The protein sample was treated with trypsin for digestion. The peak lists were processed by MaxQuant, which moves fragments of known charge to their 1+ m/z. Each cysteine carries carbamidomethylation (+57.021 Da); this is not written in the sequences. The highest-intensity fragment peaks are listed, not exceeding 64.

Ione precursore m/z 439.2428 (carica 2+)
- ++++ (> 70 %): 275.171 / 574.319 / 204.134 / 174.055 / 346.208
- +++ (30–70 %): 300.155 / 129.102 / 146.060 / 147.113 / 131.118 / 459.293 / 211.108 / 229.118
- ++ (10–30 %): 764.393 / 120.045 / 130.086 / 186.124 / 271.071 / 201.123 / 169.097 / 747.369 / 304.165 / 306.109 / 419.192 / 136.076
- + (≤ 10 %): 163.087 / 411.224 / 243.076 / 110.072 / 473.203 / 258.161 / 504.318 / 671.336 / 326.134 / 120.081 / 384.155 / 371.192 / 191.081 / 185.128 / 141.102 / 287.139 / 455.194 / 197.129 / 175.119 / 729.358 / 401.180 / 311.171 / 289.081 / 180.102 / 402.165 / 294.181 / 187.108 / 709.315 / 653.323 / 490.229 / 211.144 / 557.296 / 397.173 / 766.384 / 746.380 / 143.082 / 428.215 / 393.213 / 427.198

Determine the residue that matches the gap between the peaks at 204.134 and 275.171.
A gap of 71.037 fits alanine (A), residue mass 71.037.

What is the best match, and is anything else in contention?
LW[Trp->Kynurenin]DLAAGK, probability 90%

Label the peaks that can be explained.
y1-H2O 129.102
y1-NH3 130.086
int(AA) 143.082
y1 147.113
int(LA) 185.128
y2-H2O 186.124
y2-NH3 187.108
int(DL-CO) 201.123
y2 204.134
int(DL) 229.118
y3 275.171
int(DLA) 300.155
b2 304.165
int(W[Trp->Kynurenin]D) 306.109
y4 346.208
int(DLAA) 371.192
b3-H2O 401.180
b3 419.192
y5 459.293
int(W[Trp->Kynurenin]DLA) 490.229
y6-NH3 557.296
y6 574.319
y7-H2O 746.380
y7-NH3 747.369
y7 764.393

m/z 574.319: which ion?
At m/z 574.319: y6, corresponding to the last 6 residues (DLAAGK), charge 1+.